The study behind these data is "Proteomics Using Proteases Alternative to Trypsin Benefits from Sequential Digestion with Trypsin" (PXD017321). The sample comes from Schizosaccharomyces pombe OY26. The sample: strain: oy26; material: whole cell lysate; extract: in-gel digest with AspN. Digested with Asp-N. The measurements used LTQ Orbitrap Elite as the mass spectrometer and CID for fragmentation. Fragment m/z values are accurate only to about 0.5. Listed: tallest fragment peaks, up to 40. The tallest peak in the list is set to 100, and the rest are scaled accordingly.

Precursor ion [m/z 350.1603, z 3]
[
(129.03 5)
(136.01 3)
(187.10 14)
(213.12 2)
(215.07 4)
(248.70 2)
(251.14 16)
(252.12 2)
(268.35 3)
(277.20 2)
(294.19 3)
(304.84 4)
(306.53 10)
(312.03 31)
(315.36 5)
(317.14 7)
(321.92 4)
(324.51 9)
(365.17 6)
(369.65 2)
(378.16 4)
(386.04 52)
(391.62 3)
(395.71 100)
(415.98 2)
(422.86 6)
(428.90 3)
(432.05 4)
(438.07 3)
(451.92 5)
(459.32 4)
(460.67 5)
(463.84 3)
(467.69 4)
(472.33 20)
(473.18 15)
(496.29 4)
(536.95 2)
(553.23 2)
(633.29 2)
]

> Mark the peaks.
294.19 (y2), 365.17 (y3), 496.29 (y4), 248.70 (y4^2), 633.29 (y5), 317.14 (y5^2), 386.04 (y6^2), 312.03 (y7^3), 553.23 (b4), 378.16 (b6^2), 251.14 (a2), 136.01 (immonium Y)

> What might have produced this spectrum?
DYHHMAFK, 99%

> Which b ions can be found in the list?
b4 and b6.

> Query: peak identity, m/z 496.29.
m/z 496.29 is y4: the last 4 residues (MAFK), charge 1+.